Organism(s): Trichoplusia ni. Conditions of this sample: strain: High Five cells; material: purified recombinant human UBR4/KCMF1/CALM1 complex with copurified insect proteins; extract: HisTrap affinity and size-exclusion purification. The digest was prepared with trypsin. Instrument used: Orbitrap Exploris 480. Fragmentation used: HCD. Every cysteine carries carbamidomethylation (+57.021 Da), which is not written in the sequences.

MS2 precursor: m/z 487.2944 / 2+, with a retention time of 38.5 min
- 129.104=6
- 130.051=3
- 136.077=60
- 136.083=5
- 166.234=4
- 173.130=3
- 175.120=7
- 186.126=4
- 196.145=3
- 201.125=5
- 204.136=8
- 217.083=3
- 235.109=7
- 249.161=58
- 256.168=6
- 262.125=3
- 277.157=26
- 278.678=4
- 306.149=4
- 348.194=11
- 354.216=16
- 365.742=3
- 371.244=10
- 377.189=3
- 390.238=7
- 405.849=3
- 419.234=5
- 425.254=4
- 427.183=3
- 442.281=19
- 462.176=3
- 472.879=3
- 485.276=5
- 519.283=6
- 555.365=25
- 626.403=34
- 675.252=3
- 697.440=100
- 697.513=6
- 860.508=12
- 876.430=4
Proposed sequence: LYAALAPVR [confident]
Theoretical neutral mass: 972.5757 Da
Backbone bonds with an ion: 7 of 8
Observed mass: 972.574 Da
Order taken from the database: P7-V8
Labelled peaks:
ion	m/z
y7	697.44
imm. Y	136.08
a2	249.16
y6	626.40
b2	277.16
y5	555.37
y4	442.28
y3-NH3	354.22
y8	860.51
b3	348.19
y3	371.24
y1	175.12
int(YA)	235.11
int(AAL)	256.17
b4	419.23
y4-NH3	425.25
int(YAA)	306.15